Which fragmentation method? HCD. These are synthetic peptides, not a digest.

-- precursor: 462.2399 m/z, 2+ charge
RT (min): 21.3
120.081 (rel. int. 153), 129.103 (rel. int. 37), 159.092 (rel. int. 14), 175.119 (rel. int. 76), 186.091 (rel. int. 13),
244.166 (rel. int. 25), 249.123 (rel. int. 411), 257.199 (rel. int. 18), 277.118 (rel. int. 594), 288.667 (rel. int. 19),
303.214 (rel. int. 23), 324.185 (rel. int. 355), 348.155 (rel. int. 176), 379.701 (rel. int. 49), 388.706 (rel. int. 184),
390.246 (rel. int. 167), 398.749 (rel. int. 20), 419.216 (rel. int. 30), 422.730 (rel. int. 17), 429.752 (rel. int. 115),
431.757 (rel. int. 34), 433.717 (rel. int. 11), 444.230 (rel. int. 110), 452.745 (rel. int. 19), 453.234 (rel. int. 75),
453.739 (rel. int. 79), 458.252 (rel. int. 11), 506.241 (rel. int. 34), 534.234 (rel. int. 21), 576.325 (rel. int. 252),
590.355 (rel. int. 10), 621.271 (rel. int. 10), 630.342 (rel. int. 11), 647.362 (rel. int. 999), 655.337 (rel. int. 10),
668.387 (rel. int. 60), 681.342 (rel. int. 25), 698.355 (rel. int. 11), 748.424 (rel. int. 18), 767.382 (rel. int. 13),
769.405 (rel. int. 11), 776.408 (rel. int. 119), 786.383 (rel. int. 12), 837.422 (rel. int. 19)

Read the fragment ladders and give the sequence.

For precursor m/z 462.2399 and charge 2+: neutral mass 922.465 Da.

y series, read from the C-terminus, starting from water plus a proton (19.018):
y1 175.119: +156.101 = R
y2 303.214: +128.095 = K
y3 390.246: +87.032 = S
y4 576.325: +186.079 = W
y5 647.362: +71.037 = A
y6 776.408: +129.046 = E
Mass difference, last y ion to MH+: 147.06 = F

b ladder, starting at 1.007 for a proton, read from the N-terminus:
b2 277.118: +276.111 = perhaps E + F (order unknown)
b3 348.155: +71.037 = A
b4 534.234: +186.079 = W
b5 621.271: +87.037 = S
Last b ion to MH+ minus water: 284.19 = perhaps K + R (order unknown)

Matched to FEAWSKR, 922.466 Da calc.

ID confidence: 0.99
Fragment matches: 120.08 imm(F); 159.09 imm(W); 175.12 y1; 249.12 a2; 277.12 b2; 288.67 y4^2+; 303.21 y2; 324.19 y5^2+; 348.16 b3; 379.70 y6-18^2+; 388.71 y6^2+; 390.25 y3; 453.23 precursor-18^2+; 453.74 precursor-18^2+ 13C; 506.24 a4; 534.23 b4; 576.33 y4; 621.27 b5; 630.34 y5-17; 647.36 y5; 776.41 y6